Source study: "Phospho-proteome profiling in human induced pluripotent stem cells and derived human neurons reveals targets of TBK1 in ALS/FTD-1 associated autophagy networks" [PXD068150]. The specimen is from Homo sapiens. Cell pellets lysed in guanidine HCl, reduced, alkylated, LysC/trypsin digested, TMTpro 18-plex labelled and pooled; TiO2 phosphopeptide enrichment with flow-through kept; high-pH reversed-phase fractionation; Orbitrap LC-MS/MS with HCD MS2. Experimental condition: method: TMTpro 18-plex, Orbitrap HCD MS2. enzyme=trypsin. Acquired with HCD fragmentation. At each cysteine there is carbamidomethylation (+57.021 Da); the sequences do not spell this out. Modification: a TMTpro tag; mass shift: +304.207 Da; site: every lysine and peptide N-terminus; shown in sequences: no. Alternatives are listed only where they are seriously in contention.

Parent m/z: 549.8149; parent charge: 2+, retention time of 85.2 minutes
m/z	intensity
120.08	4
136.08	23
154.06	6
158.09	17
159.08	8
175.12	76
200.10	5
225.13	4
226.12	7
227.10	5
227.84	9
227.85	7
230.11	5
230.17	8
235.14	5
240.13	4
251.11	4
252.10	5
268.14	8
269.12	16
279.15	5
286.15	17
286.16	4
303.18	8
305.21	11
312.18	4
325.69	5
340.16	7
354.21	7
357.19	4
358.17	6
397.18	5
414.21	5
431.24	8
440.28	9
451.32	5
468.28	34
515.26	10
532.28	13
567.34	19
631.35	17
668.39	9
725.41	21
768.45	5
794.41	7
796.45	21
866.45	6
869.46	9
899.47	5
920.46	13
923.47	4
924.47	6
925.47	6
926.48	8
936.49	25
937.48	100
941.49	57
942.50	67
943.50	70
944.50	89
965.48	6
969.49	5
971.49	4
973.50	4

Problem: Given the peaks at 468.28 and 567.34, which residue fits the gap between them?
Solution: Between the peaks lies a gap of 99.06, matching valine (V), for which the residue mass is 99.07.

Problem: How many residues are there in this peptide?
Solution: Peptide length = 7 residues.

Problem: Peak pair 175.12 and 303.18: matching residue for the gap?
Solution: It works out to 128.06, which fits glutamine (Q) (residue mass 128.06).

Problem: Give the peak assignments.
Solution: 175.12 (y_1 +R); 303.18 (y_2 +Q); 431.24 (y_4 +GA); 532.28 (y_5 +T); 631.35 (y_6 +V); 468.28 (b_1 +Y); 567.34 (b_2 +V); 668.39 (b_3 +T); 725.41 (b_4 +G); 796.45 (b_5 +A); 158.09 (y_1-NH3); 286.15 (y_2-NH3); 357.19 (y_3-NH3); 414.21 (y_4-NH3); 515.26 (y_5-NH3); 440.28 (a_1); 768.45 (a_5); 230.11 (TGA internal); 358.17 (TGAQ internal); 136.08 (immonium Y); 305.21 (whole tag)

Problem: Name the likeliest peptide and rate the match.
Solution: YVTGAQR
Confidence: very strong, 99%

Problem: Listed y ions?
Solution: y1, y2, y4, y5 and y6.

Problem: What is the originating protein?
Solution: Centromere/kinetochore protein zw10 homolog (ZW10, O43264), residues 131 to 137.

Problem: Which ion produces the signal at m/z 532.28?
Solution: At m/z 532.28 the ion is y_5, which denotes the last 5 residues (TGAQR), charge 1+.

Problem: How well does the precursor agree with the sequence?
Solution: Calculated m/z: 549.8150; error: -0.1 ppm.